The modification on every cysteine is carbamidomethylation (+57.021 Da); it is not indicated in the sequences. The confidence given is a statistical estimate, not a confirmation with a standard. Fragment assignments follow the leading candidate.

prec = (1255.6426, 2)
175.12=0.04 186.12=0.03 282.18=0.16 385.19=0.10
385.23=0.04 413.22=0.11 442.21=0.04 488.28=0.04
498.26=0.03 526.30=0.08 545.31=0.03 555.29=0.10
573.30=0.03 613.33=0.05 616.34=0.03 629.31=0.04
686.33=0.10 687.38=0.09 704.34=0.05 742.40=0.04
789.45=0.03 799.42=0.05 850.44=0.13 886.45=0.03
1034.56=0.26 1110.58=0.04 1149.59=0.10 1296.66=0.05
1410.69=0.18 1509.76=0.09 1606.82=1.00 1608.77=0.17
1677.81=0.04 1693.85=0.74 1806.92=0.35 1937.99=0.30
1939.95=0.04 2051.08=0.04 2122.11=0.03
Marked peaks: 175.12: y(1)+ +R | 488.28: y(4)+ +EIA | 616.34: y(5)+ +Q | 687.38: y(6)+ +A | 850.44: y(7)+ +Y | 1034.56: y(9)+ +AL | 1149.59: y(10)+ +D | 1296.66: y(11)+ +F | 1410.69: y(12)+ +N | 1509.76: y(13)+ +V | 1606.82: y(14)+ +P | 1693.85: y(15)+ +S | 1806.92: y(16)+ +L | 1937.99: y(17)+ +M | 2051.08: y(18)+ +L | 2122.11: y(19)+ +A | 573.30: b(6)+ | 704.34: b(7)+ +M | 442.21: b(5)-H2O+ | 555.29: b(6)-H2O+ | 686.33: b(7)-H2O+ | 799.42: b(8)-H2O+ | 886.45: b(9)-H2O+ | 545.31: a(6)+ | 282.18: internal PAL | 413.22: internal PALM | 526.30: internal PALML
Candidate: GSFPALMLSPVNFDALYAQEIAR [almost certain]
Modifications: none | Theoretical neutral mass: 2509.2675 Da | Bonds covered: 16 of 22 | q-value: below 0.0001 | Taxon: Pseudomonas aeruginosa

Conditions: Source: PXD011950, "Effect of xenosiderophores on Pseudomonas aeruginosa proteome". Sampled organism(s): Pseudomonas aeruginosa PAO1. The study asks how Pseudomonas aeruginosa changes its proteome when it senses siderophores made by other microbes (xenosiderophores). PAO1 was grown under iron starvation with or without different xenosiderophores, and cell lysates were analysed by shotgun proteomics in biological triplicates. Recorded for this sample: strain: PAO1; material: cell lysate; medium: iron-starvation medium. Protease for the digest: trypsin. The instrument used was Q Exactive.